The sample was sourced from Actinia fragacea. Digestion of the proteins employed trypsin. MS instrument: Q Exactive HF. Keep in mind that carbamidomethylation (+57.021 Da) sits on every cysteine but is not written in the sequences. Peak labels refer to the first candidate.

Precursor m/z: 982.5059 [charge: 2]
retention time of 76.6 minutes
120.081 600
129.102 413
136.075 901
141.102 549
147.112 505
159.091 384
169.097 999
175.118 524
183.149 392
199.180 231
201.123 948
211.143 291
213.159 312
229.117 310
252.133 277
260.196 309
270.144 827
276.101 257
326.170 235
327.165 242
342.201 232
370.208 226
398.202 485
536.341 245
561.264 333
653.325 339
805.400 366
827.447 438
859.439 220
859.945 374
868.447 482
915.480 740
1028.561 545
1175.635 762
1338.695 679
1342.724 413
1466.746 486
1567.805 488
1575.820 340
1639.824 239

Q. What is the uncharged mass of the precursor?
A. Taking the proton mass 1.00728 off the m/z and then multiplying by 2 gives 1962.997 Da.

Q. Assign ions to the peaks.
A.
147.112  y1
260.196  y2
536.341  y4
915.480  y7
1028.561  y8
1175.635  y9
1338.695  y10
1466.746  y12
1567.805  y13
868.447  y15 2+
229.117  b2
326.170  b3
129.102  y1-H2O
859.439  y15-H2O 2+
201.123  a2
141.102  int PA-CO
169.097  int PA
183.149  int IP-CO
211.143  int IP
252.133  int PAT-H2O
270.144  int PAT
327.165  int PATG
398.202  int PATGA
561.264  int PATGAY
120.081  imm F
136.075  imm Y
859.945  y15-H2O 2+ isotope

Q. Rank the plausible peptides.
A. DIPATGAYFLSYEYLLK
Est. probability: 0.99

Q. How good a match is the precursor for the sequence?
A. The calculated m/z comes out at 982.5062, for an error of -0.3 ppm.

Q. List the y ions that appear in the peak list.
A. y1, y2, y4, y7, y8, y9, y10, y12, y13 and y15.

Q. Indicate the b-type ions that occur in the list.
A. b2 and b3.